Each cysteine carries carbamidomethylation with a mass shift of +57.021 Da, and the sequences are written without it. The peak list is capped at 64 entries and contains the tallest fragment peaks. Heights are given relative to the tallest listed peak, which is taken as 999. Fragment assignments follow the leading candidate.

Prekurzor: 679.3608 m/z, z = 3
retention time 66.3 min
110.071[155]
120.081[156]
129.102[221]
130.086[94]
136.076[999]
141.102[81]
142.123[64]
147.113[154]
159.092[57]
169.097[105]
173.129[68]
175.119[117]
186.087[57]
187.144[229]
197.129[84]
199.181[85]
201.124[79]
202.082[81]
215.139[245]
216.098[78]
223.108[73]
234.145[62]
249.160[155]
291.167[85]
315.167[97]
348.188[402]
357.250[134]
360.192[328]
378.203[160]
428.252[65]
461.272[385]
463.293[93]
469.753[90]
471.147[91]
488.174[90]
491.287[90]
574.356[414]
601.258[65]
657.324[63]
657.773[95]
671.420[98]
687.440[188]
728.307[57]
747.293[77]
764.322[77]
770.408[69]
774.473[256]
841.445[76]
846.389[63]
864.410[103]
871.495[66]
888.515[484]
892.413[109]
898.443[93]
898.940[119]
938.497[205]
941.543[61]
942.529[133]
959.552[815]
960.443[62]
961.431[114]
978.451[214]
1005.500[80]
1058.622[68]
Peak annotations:
mz,ion
147.11,y1
234.15,y2
291.17,y3
348.19,y4
461.27,y5
574.36,y6
687.44,y7
774.47,y8
888.52,y9
959.55,y10
1058.62,y11
215.14,b2
378.20,b3
491.29,b4
864.41,b8
978.45,b9
129.10,y1-H2O
130.09,y1-NH3
871.50,y9-NH3
941.54,y10-H2O
942.53,y10-NH3
197.13,b2-H2O
360.19,b3-H2O
960.44,b9-H2O
961.43,b9-NH3
187.14,a2
463.29,a4
173.13,internal SL-CO
186.09,internal AN
201.12,internal SL
202.08,internal SN
315.17,internal NSL
428.25,internal NSLL
136.08,immonium Y
Proposed sequence: LTYIGDSNNVANSLLLGGSK
Confidence in the match: very strong
Modifications: none | Molecular formula: C88H146N24O31 | Calculated mass: 2035.0586 Da | Intensity explained: 71%

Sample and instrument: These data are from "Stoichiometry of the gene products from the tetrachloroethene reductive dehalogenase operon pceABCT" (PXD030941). Sample from Dehalobacter restrictus. Proteins were proteolysed with trypsin. MS instrument: Orbitrap Exploris 480 | fragmentation: HCD.